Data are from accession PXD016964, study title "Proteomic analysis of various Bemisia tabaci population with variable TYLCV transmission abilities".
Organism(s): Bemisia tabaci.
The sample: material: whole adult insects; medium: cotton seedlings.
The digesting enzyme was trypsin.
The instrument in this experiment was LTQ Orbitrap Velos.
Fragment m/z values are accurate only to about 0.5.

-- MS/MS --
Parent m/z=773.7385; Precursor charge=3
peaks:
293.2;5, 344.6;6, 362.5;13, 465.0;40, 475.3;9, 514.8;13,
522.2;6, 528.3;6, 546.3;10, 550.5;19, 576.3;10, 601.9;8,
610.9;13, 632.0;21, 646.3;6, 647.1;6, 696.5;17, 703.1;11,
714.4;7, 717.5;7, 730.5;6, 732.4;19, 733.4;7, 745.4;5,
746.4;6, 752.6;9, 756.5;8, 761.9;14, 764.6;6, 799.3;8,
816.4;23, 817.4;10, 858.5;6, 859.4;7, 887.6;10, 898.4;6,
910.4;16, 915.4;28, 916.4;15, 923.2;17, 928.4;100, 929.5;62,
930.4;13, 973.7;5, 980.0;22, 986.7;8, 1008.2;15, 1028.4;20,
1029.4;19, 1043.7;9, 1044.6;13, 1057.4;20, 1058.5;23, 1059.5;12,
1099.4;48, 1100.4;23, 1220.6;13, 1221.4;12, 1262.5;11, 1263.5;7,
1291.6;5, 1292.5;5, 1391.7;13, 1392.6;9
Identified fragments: 465.0 y9 2+ | 475.3 y5 | 528.3 y6-H2O | 546.3 y6 | 550.5 b10 2+ | 601.9 y11-H2O 2+ | 610.9 y11 2+ | 632.0 b11 2+ | 646.3 y12 2+ | 696.5 b12 2+ | 703.1 y13 2+ | 714.4 y7-H2O | 717.5 b6 | 732.4 y7 | 733.4 y7 isotope | 752.6 y14 2+ | 799.3 b7-NH3 | 816.4 b7 | 817.4 b7 isotope | 859.4 y16 2+ | 887.6 b15 2+ | 898.4 b8-NH3 | 910.4 y9-H2O | 915.4 b8 | 916.4 b8 isotope | 923.2 b16 2+ | 928.4 y9 | 929.5 y9 isotope | 980.0 b17 2+ | 986.7 y18-H2O 2+ | 1008.2 b18 2+ | 1028.4 b9 | 1057.4 y10 | 1058.5 b19 2+ | 1099.4 b10 | 1100.4 b10 isotope | 1220.6 y11 | 1221.4 y11 isotope | 1262.5 b11 | 1263.5 b11 isotope | 1291.6 y12 | 1292.5 y12 isotope | 1391.7 b12 | 1392.6 b12 isotope
What it could be:
  ITDWSNVVLAYEPVWAIGTGK | 0.99
Mods: none | Formula: C109H163N25O31 | Intensity explained: 81% | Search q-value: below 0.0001 | Source protein: Triosephosphate isomerase (BEMITA_LOCUS9604, A0A7S5HG25) | Taxon: Bemisia tabaci | Observed mass: 2318.194 Da | Order taken from the database: I1-S5, P13-V14, G20-K21